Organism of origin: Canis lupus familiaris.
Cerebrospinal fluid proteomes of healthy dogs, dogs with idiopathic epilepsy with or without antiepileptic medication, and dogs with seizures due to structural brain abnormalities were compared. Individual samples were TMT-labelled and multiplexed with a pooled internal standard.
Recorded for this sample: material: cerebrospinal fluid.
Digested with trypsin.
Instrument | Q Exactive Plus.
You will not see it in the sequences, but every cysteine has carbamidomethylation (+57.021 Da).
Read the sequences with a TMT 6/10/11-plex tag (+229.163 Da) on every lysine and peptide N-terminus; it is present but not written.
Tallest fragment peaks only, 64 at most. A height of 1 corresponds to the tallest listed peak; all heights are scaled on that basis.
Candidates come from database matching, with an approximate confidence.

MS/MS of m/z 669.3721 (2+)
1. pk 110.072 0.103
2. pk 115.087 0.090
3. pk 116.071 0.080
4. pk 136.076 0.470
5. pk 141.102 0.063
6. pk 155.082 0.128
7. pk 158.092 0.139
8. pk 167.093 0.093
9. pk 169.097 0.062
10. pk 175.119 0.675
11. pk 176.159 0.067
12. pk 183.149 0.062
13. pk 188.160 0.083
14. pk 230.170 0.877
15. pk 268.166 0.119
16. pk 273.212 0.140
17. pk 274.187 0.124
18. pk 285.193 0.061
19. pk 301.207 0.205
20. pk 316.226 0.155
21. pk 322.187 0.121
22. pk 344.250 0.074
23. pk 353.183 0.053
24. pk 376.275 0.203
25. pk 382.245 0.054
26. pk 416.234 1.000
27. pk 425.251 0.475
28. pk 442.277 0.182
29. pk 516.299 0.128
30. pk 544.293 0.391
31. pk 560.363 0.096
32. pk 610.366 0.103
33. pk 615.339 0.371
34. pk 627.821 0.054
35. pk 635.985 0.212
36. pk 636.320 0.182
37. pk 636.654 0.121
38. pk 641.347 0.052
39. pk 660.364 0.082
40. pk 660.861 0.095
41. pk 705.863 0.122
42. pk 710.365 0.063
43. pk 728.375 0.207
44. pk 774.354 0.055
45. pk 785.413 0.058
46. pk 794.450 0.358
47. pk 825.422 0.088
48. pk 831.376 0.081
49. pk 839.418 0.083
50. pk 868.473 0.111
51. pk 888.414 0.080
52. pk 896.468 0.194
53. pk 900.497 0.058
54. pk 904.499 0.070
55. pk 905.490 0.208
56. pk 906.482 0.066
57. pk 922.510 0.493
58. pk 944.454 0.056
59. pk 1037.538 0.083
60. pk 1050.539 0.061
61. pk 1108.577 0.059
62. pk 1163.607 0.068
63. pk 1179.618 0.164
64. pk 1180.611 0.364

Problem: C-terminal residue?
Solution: That is arginine (R).

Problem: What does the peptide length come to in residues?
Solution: 11 residues long.

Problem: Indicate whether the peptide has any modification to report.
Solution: No, none.

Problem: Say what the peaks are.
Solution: b2 at 416.23; cleaved tag at 230.17; y1 at 175.12; y9 at 922.51; y4-NH3 at 425.25; b3 at 544.29; y8 at 794.45; y9-NH3 at 905.49; b5 at 728.38; b1 at 301.21; b7 at 896.47; y4 at 442.28; a1 at 273.21; y1-NH3 at 158.09; internal PG at 155.08; a3 at 516.30; internal PGL at 268.17; a7 at 868.47; y6 at 610.37; p-NH3++ at 660.86; y10 at 1037.54; p-H2O++ at 660.36; y9-H2O at 904.50; internal PA-CO at 141.10; b5-H2O at 710.37; internal PA at 169.10; b9 at 1050.54; internal PSPA at 353.18; b4 at 641.35

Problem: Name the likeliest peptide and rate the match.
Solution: ADQPSPAPGLR
ID confidence: 0.99
Not ruled out: nothing close

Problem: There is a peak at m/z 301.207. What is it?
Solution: mz=301.207; ion=b1; description=the first residue (A), charge 1+

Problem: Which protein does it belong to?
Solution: Kringle domain-containing protein (PIK3IP1, A0A8C0NUU5), residues 40 to 50 (other genes whose proteins hold it: 1).

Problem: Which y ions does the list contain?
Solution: y1, y4, y6, y8, y9 and y10.